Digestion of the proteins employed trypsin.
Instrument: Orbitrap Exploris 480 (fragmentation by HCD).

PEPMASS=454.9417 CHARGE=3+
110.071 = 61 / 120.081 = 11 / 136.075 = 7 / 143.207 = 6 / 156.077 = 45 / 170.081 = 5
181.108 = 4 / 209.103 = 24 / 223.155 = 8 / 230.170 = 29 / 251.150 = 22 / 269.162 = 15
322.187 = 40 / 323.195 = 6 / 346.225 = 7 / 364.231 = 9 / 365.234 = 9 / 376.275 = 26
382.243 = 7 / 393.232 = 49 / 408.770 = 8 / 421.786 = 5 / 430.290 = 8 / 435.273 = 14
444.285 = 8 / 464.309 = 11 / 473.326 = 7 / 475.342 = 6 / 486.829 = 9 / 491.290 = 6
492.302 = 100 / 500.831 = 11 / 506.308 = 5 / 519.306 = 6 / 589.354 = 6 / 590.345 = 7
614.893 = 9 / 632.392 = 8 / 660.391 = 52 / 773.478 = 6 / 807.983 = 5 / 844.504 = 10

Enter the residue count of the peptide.
It has 10 residues.

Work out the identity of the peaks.
156.077 y1+ +H
269.162 y2+ +I
382.243 y3+ +L
519.306 y4+ +H
590.345 y5+ +A
393.232 b1+ +(+229.16)-Y
492.302 b2+ +V
589.354 b3+ +P
660.391 b4+ +A
773.478 b5+ +I
844.504 b6+ +A
491.290 b7++ +H
251.150 y2-H2O+
364.231 y3-H2O+
365.234 a1+
464.309 a2+
181.108 AH-CO internal
209.103 AH internal
322.187 IAH internal
435.273 IAHL internal
110.071 immonium H
136.075 immonium Y
230.170 intact tag

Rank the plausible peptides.
(+229.16)-YVPAIAHLIH - very strong

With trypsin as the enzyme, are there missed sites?
There are none.

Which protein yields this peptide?
Probable serine carboxypeptidase CPVL (CPVL, Q9H3G5), residues 209 to 218.

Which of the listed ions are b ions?
b1, b2, b3, b4, b5, b6 and b7.